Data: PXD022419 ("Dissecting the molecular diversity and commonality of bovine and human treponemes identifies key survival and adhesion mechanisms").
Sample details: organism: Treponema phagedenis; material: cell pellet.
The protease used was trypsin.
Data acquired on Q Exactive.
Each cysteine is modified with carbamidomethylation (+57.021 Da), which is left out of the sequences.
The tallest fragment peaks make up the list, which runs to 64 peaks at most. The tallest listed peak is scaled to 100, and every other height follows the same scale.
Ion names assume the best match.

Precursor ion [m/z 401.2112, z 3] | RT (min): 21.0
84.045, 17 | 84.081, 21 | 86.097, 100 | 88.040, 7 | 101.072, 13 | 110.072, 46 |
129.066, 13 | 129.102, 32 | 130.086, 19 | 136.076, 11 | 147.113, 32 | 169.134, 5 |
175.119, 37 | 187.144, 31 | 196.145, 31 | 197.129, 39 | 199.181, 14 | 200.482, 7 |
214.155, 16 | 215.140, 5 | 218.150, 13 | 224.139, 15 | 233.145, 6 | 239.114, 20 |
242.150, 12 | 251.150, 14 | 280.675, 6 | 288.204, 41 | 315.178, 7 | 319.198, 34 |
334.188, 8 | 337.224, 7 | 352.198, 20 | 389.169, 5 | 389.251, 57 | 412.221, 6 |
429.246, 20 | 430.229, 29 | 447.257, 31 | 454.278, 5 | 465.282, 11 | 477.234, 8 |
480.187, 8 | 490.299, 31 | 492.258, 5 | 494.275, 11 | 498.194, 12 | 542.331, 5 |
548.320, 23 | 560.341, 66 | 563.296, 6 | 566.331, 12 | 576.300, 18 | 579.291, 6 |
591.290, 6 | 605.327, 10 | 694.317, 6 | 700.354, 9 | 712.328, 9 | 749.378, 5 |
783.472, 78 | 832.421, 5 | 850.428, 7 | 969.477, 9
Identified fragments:
- 175.119: y1 +R
- 288.204: y2 +L
- 389.251: y3 +T
- 490.299: y4 +T
- 605.327: y5 +D
- 749.378: y7 +GS
- 850.428: y8 +T
- 215.140: b2 +TL
- 352.198: b3 +H
- 712.328: b7
- 832.421: y8-H2O
- 969.477: y9-H2O
- 197.129: b2-H2O
- 334.188: b3-H2O
- 492.258: b5-H2O
- 579.291: b6-H2O
- 694.317: b7-H2O
- 187.144: a2
- 86.097: imm L/I
- 88.040: imm D
- 110.072: imm H
Top candidate: TLHTGSDTTLR, 99%
Mods: none | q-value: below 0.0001 | Neutral mass: 1200.612 Da | Order not fixed by the main ion series: T1-L2, G5-S6